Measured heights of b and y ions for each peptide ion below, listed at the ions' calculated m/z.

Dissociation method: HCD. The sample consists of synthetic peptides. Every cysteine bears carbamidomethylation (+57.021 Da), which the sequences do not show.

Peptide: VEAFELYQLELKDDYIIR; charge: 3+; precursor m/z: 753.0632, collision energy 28
MZ:175.119, I:5.7, id:y1
MZ:229.118, I:67.8, id:b2
MZ:300.155, I:25.3, id:b3
MZ:447.224, I:2.3, id:b4
MZ:518.295, I:2.3, id:y8²⁺
MZ:564.350, I:6.9, id:y4
MZ:576.266, I:3.4, id:b5
MZ:582.817, I:2.3, id:y9²⁺
MZ:639.359, I:5.7, id:y10²⁺
MZ:679.377, I:4.6, id:y5
MZ:689.350, I:2.3, id:b6
MZ:703.388, I:8.0, id:y11²⁺
MZ:784.920, I:29.9, id:y12²⁺
MZ:794.404, I:9.2, id:y6
MZ:841.462, I:31.0, id:y13²⁺
MZ:905.983, I:41.4, id:y14²⁺
MZ:922.499, I:5.7, id:y7
MZ:979.517, I:39.1, id:y15²⁺
MZ:1015.036, I:100.0, id:y16²⁺
MZ:1035.583, I:6.9, id:y8
MZ:1079.557, I:19.5, id:y17²⁺
MZ:1164.626, I:8.0, id:y9
MZ:1277.710, I:6.9, id:y10
MZ:1405.769, I:3.4, id:y11

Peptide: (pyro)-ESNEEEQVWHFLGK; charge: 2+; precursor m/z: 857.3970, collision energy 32
MZ:147.113, I:37.0, id:y1
MZ:199.071, I:13.0, id:b2
MZ:204.134, I:100.0, id:y2
MZ:313.114, I:72.0, id:b3
MZ:317.218, I:42.0, id:y3
MZ:442.157, I:59.0, id:b4
MZ:464.287, I:58.0, id:y4
MZ:571.199, I:32.0, id:b5
MZ:601.346, I:47.0, id:y5
MZ:700.242, I:17.0, id:b6
MZ:787.425, I:38.0, id:y6
MZ:886.493, I:9.0, id:y7
MZ:927.369, I:11.0, id:b8
MZ:1143.595, I:6.0, id:y9

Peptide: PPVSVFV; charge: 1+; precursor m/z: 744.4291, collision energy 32
MZ:195.113, I:21.0, id:b2
MZ:265.155, I:17.0, id:y2
MZ:294.181, I:66.0, id:b3
MZ:381.213, I:100.0, id:b4
MZ:480.282, I:81.0, id:b5
MZ:627.350, I:39.0, id:b6
MZ:647.376, I:21.0, id:y6

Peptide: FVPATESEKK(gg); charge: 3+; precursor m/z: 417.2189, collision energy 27
MZ:247.144, I:31.0, id:b2
MZ:261.156, I:12.0, id:y1
MZ:389.251, I:13.0, id:y2
MZ:418.211, I:4.0, id:y6²⁺
MZ:502.256, I:100.0, id:y8²⁺
MZ:518.293, I:6.0, id:y3
MZ:605.325, I:28.0, id:y4
MZ:734.368, I:19.0, id:y5
MZ:835.416, I:69.0, id:y6
MZ:906.453, I:40.0, id:y7

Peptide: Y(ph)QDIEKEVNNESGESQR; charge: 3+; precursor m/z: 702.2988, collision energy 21
MZ:372.096, I:35.0, id:b2
MZ:453.699, I:9.0, id:y8²⁺
MZ:487.122, I:15.0, id:b3
MZ:510.721, I:31.0, id:y9²⁺
MZ:519.252, I:9.0, id:y4
MZ:576.274, I:52.0, id:y5
MZ:657.274, I:33.0, id:b10²⁺
MZ:663.306, I:100.0, id:y6
MZ:688.824, I:12.0, id:y12²⁺
MZ:721.795, I:87.0, id:b11²⁺
MZ:753.345, I:78.0, id:y13²⁺
MZ:765.311, I:14.0, id:b12²⁺
MZ:792.348, I:13.0, id:y7
MZ:809.887, I:10.0, id:y14²⁺
MZ:867.400, I:67.0, id:y15²⁺
MZ:906.391, I:13.0, id:y8
MZ:1020.434, I:16.0, id:y9
MZ:1085.455, I:30.0, id:b8
MZ:1199.498, I:12.0, id:b9

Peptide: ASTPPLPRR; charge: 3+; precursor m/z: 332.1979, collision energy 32
MZ:159.076, I:8.0, id:b2
MZ:175.119, I:31.0, id:y1
MZ:214.640, I:7.0, id:y3²⁺
MZ:271.182, I:4.0, id:y4²⁺
MZ:319.708, I:92.0, id:y5²⁺
MZ:368.235, I:100.0, id:y6²⁺
MZ:418.759, I:10.0, id:y7²⁺
MZ:428.273, I:27.0, id:y3
MZ:462.275, I:7.0, id:y8²⁺
MZ:541.357, I:7.0, id:y4
MZ:638.410, I:43.0, id:y5
MZ:735.462, I:5.0, id:y6

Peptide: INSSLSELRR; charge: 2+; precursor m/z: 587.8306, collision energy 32
MZ:175.119, I:100.0, id:y1
MZ:228.134, I:65.0, id:b2
MZ:315.166, I:16.0, id:b3
MZ:331.220, I:6.0, id:y2
MZ:387.235, I:11.0, id:y6²⁺
MZ:402.198, I:7.0, id:b4
MZ:430.751, I:11.0, id:y7²⁺
MZ:444.304, I:27.0, id:y3
MZ:474.267, I:44.0, id:y8²⁺
MZ:531.289, I:93.0, id:y9²⁺
MZ:660.379, I:29.0, id:y5
MZ:860.495, I:16.0, id:y7
MZ:947.527, I:33.0, id:y8
MZ:1000.542, I:48.0, id:b9
MZ:1061.570, I:14.0, id:y9

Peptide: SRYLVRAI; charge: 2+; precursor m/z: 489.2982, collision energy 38
MZ:132.102, I:51.0, id:y1
MZ:203.139, I:10.0, id:y2
MZ:244.140, I:30.0, id:b2
MZ:359.240, I:14.0, id:y3
MZ:388.232, I:52.0, id:b6²⁺
MZ:407.204, I:19.0, id:b3
MZ:458.309, I:41.0, id:y4
MZ:520.288, I:60.0, id:b4
MZ:571.393, I:56.0, id:y5
MZ:619.356, I:40.0, id:b5
MZ:734.456, I:100.0, id:y6

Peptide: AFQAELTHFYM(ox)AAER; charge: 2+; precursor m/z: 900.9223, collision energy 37
MZ:175.119, I:58.1, id:y1
MZ:219.113, I:59.7, id:b2
MZ:304.162, I:8.1, id:y2
MZ:347.171, I:100.0, id:b3
MZ:375.199, I:9.7, id:y3
MZ:418.208, I:45.2, id:b4
MZ:446.236, I:33.9, id:y4
MZ:520.735, I:16.1, id:y8²⁺
MZ:547.251, I:17.7, id:b5
MZ:571.258, I:9.7, id:y9²⁺
MZ:593.271, I:9.7, id:y5
MZ:660.335, I:11.3, id:b6
MZ:692.322, I:77.4, id:y11²⁺
MZ:727.840, I:4.8, id:y12²⁺
MZ:756.334, I:25.8, id:y6
MZ:761.383, I:3.2, id:b7
MZ:898.442, I:9.7, id:b8
MZ:903.403, I:29.0, id:y7
MZ:1040.462, I:29.0, id:y8
MZ:1045.510, I:11.3, id:b9
MZ:1141.510, I:27.4, id:y9
MZ:1208.573, I:4.8, id:b10
MZ:1254.594, I:11.3, id:y10
MZ:1383.636, I:4.8, id:y11
MZ:1454.673, I:9.7, id:y12